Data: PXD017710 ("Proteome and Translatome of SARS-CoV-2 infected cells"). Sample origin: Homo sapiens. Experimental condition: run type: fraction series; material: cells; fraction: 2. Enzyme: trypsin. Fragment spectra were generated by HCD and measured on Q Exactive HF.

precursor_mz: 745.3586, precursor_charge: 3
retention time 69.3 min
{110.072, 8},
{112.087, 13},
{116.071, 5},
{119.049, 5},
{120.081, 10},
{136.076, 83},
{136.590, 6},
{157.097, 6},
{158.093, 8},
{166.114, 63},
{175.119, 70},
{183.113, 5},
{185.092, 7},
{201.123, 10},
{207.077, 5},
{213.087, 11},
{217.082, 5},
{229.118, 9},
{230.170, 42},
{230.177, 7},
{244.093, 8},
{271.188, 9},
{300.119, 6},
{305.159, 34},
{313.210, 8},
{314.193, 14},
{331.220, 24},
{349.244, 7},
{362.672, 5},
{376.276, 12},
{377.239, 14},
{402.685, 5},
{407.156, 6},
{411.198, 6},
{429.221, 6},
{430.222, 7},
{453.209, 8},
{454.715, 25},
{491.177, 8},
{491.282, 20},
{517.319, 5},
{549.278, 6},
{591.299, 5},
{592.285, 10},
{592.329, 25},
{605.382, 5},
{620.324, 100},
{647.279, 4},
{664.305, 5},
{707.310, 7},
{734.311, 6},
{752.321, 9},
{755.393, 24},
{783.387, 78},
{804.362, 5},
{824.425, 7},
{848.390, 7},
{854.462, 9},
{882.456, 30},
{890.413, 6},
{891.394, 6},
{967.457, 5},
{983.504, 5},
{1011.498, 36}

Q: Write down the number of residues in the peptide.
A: Peptide length = 16 residues.

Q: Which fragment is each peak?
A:
imm(R-17): 112.087
imm(F): 120.081
imm(Y): 136.076
int(SP-28): 157.097
y1-17: 158.093
y2^2: 166.114
y1: 175.119
int(VT-18): 183.113
int(SP): 185.092
int(VT): 201.123
int(PD): 213.087
int(TD): 217.082
int(VE): 229.118
intact tag: 230.170
int(NE): 244.093
int(DSP): 300.119
y4^2: 305.159
y2-18: 313.210
y2-17: 314.193
y2: 331.220
a1: 349.244
y5^2: 362.672
b1: 377.239
y6-17^2: 402.685
int(NEY): 407.156
y6^2: 411.198
y3-17: 429.221
y7^2: 454.715
int(PDYD): 491.177
b2: 491.282
y4-18: 591.299
y4-17: 592.285
a3: 592.329
b3: 620.324
int(PDYDR): 647.279
y5-17: 707.310
a4: 755.393
b4: 783.387
y6-17: 804.362
a5: 854.462
b5: 882.456
y7-18: 890.413
y7-17: 891.394
a6: 983.504
b6: 1011.498

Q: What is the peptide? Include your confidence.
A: (tmt)-FNEYVEVTDSPDYDRR
Match probability: 99%

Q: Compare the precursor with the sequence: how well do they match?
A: Calculated m/z 745.3570 implies an error of +2.2 ppm.